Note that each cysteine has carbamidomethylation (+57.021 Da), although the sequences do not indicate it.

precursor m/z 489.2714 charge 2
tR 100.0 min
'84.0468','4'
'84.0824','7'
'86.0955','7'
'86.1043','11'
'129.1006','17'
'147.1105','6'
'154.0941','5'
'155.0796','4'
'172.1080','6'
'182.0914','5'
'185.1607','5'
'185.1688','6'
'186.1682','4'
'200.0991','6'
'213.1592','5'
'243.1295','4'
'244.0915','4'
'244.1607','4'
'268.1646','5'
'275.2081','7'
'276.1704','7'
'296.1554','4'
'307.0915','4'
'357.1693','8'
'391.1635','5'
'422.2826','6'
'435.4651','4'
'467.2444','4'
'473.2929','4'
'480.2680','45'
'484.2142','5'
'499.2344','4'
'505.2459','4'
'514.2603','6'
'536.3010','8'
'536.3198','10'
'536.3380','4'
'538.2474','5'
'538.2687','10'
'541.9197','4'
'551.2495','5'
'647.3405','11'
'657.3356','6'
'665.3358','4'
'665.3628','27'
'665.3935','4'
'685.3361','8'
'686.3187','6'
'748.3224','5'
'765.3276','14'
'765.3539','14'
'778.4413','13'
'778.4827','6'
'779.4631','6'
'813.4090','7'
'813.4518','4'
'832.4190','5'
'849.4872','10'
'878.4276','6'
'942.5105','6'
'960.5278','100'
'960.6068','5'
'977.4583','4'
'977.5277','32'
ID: QAIENFKK (confident)
PTMs: none; Molecular formula: C44H72N12O13; Calculated monoisotopic mass: 976.5342 Da; Precursor error: -6.1 ppm; Intensity explained: 34%; Bond coverage: 7 of 7; Species: Helicobacter pylori; Precursor neutral mass: 976.528 Da; Residues whose order the peaks leave open: none
Ion assignments:
'84.0468','4' (?)
'84.0824','7' (immonium K-NH3)
'86.0955','7' (immonium L/I)
'86.1043','11' (?)
'129.1006','17' (?)
'147.1105','6' (y1+)
'154.0941','5' (?)
'155.0796','4' (?)
'172.1080','6' (a2+)
'182.0914','5' (b2-H2O+)
'185.1607','5' (?)
'185.1688','6' (?)
'186.1682','4' (?)
'200.0991','6' (b2+)
'213.1592','5' (?)
'243.1295','4' (?)
'244.0915','4' (?)
'244.1607','4' (?)
'268.1646','5' (?)
'275.2081','7' (y2+)
'276.1704','7' (?)
'296.1554','4' (b3-NH3+)
'307.0915','4' (?)
'357.1693','8' (?)
'391.1635','5' (int(ENF))
'422.2826','6' (y3+)
'435.4651','4' (?)
'467.2444','4' (?)
'473.2929','4' (?)
'480.2680','45' (precursor-H2O++)
'484.2142','5' (?)
'499.2344','4' (?)
'505.2459','4' (?)
'514.2603','6' (?)
'536.3010','8' (?)
'536.3198','10' (y4+)
'536.3380','4' (?)
'538.2474','5' (?)
'538.2687','10' (b5-H2O+)
'541.9197','4' (?)
'551.2495','5' (?)
'647.3405','11' (y5-H2O+)
'657.3356','6' (?)
'665.3358','4' (?)
'665.3628','27' (y5+)
'665.3935','4' (?)
'685.3361','8' (b6-H2O+)
'686.3187','6' (b6-NH3+)
'748.3224','5' (?)
'765.3276','14' (?)
'765.3539','14' (?)
'778.4413','13' (y6+)
'778.4827','6' (?)
'779.4631','6' (?)
'813.4090','7' (?)
'813.4518','4' (?)
'832.4190','5' (?)
'849.4872','10' (y7+)
'878.4276','6' (?)
'942.5105','6' (?)
'960.5278','100' (?)
'960.6068','5' (?)
'977.4583','4' (?)
'977.5277','32' (?)

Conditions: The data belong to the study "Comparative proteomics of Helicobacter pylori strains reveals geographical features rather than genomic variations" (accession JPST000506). Recorded for this sample: organism: Helicobacter pylori. The proteins were cleaved with trypsin.